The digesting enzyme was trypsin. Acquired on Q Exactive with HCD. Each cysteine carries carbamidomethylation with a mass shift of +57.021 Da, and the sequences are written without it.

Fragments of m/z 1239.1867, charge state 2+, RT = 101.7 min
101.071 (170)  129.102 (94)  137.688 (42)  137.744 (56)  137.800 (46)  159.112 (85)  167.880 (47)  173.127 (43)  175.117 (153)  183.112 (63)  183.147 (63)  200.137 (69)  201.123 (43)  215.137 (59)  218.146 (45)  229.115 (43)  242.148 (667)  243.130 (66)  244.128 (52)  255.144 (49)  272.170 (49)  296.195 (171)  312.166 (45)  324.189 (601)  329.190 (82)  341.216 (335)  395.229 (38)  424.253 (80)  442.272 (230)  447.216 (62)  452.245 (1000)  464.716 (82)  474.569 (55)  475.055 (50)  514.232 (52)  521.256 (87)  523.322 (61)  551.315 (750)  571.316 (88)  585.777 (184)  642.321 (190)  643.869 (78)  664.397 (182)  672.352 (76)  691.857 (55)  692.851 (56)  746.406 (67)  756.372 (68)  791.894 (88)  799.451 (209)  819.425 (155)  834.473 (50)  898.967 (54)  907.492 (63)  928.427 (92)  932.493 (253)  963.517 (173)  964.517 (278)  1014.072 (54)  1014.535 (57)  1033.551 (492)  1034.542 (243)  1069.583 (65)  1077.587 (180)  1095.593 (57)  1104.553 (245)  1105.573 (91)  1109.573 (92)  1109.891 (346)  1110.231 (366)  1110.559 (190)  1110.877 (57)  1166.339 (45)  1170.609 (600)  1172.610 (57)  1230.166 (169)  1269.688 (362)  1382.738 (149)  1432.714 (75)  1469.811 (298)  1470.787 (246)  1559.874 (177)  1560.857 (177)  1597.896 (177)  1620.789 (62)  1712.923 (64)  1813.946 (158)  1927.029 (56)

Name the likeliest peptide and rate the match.
[-17.0265]-QVLQVITDKSIVHTLFTEIGPR 99%

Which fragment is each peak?
101.071 = imm Q; 173.127 = internal-SI-28; 175.117 = y1; 183.112 = a2; 201.123 = internal-SI; 215.137 = internal-IT; 242.148 = internal-LQ; 243.130 = internal-EI; 244.128 = internal-DK; 255.144 = y2-17; 272.170 = y2; 296.195 = a3; 312.166 = y3-17; 324.189 = b3; 329.190 = y3; 341.216 = internal-VLQ; 424.253 = a4; 442.272 = y4; 452.245 = b4; 523.322 = a5; 551.315 = b5; 571.316 = y5; 664.397 = b6; 672.352 = y6; 799.451 = y14^2+; 819.425 = y7; 898.967 = y16-17^2+; 907.492 = y16^2+; 932.493 = y8; 1033.551 = y9; 1077.587 = y19^2+; 1095.593 = b10; 1170.609 = y10; 1230.166 = precursor-18^2+; 1269.688 = y11; 1469.811 = y13; 1597.896 = y14; 1712.923 = y15; 1813.946 = y16; 1927.029 = y17